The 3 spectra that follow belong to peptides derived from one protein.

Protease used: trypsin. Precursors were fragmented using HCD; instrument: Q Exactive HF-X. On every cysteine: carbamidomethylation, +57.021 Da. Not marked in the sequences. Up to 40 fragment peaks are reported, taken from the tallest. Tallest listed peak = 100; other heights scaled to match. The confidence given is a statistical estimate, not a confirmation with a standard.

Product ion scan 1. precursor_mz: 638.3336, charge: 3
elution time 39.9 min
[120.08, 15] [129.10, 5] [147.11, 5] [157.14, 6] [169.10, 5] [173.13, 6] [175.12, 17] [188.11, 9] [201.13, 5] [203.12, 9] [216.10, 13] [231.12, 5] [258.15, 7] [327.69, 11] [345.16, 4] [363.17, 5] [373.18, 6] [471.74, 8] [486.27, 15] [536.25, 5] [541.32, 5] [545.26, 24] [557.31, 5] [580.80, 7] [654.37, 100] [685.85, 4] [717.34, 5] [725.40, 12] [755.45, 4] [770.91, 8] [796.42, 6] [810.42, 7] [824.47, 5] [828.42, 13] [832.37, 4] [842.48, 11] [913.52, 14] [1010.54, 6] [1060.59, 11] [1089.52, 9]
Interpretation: SGLDGIRNEM(+15.99)VAPAPVDR
Assignment confidence: 0.99
Alternative assignments: none found
Ion assignments:
  175.12 y1
  486.27 y4
  557.31 y5
  654.37 y6
  327.69 y6++
  725.40 y7
  824.47 y8
  685.85 y12++
  770.91 y14++
  828.42 y15++
  258.15 b3
  373.18 b4
  471.74 b9++
  1089.52 b10
  545.26 b10++
  796.42 y15-CH4SO++
  536.25 b10-H2O++
  169.10 int. AP

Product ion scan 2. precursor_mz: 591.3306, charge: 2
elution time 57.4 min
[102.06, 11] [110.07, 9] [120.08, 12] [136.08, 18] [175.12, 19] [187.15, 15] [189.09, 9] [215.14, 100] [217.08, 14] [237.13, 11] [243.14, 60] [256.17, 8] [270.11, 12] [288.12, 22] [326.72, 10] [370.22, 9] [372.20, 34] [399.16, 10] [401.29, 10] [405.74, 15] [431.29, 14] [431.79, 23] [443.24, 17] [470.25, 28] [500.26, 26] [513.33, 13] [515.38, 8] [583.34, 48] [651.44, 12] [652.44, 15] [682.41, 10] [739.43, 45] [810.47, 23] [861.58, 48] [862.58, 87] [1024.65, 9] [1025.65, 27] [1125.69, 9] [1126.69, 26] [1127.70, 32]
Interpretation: (-17.03)-QFLAGVLSHAR
Assignment confidence: 0.99
Alternative assignments: none found
Ion assignments:
  175.12 y1
  470.25 y4
  583.34 y5
  682.41 y6
  739.43 y7
  370.22 y7++
  810.47 y8
  405.74 y8++
  372.20 b3
  443.24 b4
  500.26 b5
  110.07 H immonium
  120.08 F immonium
Further peaks fit a co-eluting peptide: IEADTLTYPIHIIIR, 3+, precursor 590.01. Ions: b2 243.14, y3 401.29, y5 651.44, y7 861.58, y8 1024.65, y9 1125.69

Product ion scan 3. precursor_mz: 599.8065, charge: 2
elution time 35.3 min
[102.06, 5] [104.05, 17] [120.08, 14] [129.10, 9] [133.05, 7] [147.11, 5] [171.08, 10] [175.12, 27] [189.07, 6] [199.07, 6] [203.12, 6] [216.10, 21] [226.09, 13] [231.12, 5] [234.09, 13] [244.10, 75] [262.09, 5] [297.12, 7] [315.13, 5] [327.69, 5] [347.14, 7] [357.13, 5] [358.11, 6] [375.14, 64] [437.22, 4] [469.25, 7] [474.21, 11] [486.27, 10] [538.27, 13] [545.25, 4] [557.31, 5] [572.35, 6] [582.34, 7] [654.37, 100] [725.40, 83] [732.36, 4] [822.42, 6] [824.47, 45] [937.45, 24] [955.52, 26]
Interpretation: NEMVAPAPVDR
Assignment confidence: 0.99
Alternative assignments: none found
Ion assignments:
  175.12 y1
  486.27 y4
  557.31 y5
  654.37 y6
  327.69 y6++
  725.40 y7
  824.47 y8
  955.52 y9
  244.10 b2
  375.14 b3
  474.21 b4
  545.25 b5
  469.25 y4-NH3
  226.09 b2-H2O
  357.13 b3-H2O
  358.11 b3-NH3
  216.10 a2
  347.14 a3
  203.12 int. MV-CO
  231.12 int. MV
  102.06 E immonium
  104.05 M immonium

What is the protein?
Glutamine synthetase (glnA, A0AAW8RGU0, Carnobacterium divergens).

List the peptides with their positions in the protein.
QFLAGVLSHAR (273-283), SGLDGIRNEMVAPAPVDR (353-370), NEMVAPAPVDR (360-370).

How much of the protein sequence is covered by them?
7% coverage, from 29 of 444 residues.